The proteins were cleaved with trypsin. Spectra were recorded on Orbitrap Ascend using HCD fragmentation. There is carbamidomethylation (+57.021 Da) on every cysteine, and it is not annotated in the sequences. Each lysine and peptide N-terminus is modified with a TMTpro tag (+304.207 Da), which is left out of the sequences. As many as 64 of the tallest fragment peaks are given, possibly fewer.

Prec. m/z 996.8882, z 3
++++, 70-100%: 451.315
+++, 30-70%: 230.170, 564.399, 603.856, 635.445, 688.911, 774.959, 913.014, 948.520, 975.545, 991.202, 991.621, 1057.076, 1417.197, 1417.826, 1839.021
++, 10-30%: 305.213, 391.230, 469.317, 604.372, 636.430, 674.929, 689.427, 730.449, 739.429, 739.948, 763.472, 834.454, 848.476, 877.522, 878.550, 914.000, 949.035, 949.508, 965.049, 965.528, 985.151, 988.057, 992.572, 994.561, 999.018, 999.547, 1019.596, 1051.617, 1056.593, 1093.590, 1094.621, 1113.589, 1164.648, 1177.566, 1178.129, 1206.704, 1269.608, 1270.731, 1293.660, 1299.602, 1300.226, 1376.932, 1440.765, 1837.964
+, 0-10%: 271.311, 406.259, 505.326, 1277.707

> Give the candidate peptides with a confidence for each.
{"TVKGPDGLTAFEATDNQAIK": "99%"}

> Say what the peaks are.
305.213 intact tag; 406.259 b1; 451.315 y1; 469.317 b3++; 505.326 b2; 564.399 y2; 635.445 y3; 688.911 b8++; 774.959 b10++; 913.014 b12++; 948.520 b13++; 975.545 y6-NH3; 992.572 y6; 1113.589 b16++; 1164.648 y8; 1440.765 y10

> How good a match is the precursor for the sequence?
Calculated m/z: 996.8989; error: -10.8 ppm.

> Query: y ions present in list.
y1, y2, y3, y6, y8 and y10.

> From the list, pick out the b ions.
b1, b2, b3, b8, b10, b12, b13 and b16.